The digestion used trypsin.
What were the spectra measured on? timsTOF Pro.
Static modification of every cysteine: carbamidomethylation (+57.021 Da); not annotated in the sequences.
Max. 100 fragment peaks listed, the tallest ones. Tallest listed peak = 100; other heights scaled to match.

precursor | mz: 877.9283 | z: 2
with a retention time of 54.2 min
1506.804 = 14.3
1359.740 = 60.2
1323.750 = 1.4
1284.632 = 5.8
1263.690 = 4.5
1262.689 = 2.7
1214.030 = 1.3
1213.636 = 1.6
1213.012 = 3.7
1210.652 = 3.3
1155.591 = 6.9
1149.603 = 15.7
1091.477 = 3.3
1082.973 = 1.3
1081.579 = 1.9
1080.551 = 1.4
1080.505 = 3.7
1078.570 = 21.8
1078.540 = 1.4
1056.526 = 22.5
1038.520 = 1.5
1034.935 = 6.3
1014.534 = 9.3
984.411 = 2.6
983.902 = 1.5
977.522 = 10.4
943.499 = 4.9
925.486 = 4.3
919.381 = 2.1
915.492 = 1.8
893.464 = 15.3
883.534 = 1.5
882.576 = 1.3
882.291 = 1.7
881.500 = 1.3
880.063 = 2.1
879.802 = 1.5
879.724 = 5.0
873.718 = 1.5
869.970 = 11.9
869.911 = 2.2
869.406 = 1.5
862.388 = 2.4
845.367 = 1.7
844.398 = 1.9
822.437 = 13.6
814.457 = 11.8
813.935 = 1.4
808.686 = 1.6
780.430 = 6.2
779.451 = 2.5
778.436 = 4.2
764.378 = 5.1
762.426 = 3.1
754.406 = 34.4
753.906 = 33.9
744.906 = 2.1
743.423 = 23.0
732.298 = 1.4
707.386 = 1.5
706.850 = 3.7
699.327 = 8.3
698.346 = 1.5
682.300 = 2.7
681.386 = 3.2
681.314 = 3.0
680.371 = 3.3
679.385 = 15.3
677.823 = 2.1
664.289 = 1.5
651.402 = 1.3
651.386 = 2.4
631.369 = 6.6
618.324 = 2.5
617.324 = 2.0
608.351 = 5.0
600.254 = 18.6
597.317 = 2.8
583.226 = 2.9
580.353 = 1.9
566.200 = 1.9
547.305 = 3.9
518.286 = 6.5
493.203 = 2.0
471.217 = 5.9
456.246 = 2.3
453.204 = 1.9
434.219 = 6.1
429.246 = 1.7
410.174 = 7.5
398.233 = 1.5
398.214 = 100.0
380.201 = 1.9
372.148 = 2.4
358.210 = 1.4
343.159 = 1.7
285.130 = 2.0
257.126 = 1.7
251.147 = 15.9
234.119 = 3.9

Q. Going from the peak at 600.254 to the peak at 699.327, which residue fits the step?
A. Here the gap is 99.073, a match for valine (V) with its residue mass of 99.068.

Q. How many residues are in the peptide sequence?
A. 16 residues.

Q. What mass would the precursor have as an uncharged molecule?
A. In daltons, 1753.842, from (m/z − 1.00728) × 2.

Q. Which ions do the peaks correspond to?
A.
343.16  b3+
429.25  y5-H2O+
453.20  b4-H2O+
471.22  b4+
518.29  y6+
583.23  b5-NH3+
600.25  b5+
631.37  y7+
681.31  b6-H2O+
682.30  b6-NH3+
698.35  y13-NH3++
699.33  b6+
706.85  y13++
778.44  y8+
845.37  b7-NH3+
862.39  b7+
869.41  p-NH3++
869.91  p-NH3++ 13C
893.46  y9+
1038.52  y10-H2O+
1056.53  y10+
1155.59  y11+
1284.63  y12+

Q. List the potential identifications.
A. DINQEVYN(+0.98)FLATAGAK
Match confidence: secure

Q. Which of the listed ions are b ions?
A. b3, b4, b5, b6 and b7.

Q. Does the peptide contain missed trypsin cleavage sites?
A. Count: 0.